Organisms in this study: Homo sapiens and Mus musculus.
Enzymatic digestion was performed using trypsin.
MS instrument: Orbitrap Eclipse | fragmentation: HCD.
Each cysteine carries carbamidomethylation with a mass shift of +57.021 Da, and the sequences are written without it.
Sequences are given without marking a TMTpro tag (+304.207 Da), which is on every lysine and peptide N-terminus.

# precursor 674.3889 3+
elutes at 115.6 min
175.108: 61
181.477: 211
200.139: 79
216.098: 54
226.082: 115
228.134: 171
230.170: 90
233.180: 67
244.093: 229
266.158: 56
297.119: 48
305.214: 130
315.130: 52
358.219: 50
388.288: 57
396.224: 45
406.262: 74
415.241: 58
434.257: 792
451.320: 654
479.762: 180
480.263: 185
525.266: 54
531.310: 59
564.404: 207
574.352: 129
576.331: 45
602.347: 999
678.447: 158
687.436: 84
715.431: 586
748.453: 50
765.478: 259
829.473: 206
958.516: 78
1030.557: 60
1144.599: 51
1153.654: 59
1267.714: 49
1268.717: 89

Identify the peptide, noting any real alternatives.
EPALNEANLSNLK (99%)

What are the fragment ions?
200.139 is LN-28 internal, 216.098 is NE-28 internal, 226.082 is NE-18 internal, 228.134 is LN internal, 244.093 is NE internal, 297.119 is NEA-18 internal, 305.214 is intact tag, 315.130 is NEA internal, 396.224 is PALN internal, 406.262 is a1, 434.257 is b1, 451.320 is y1, 525.266 is PALNE internal, 531.310 is b2, 564.404 is y2, 574.352 is a3, 602.347 is b3, 678.447 is y3, 687.436 is a4, 715.431 is b4, 748.453 is y4-17, 765.478 is y4, 829.473 is b5, 958.516 is b6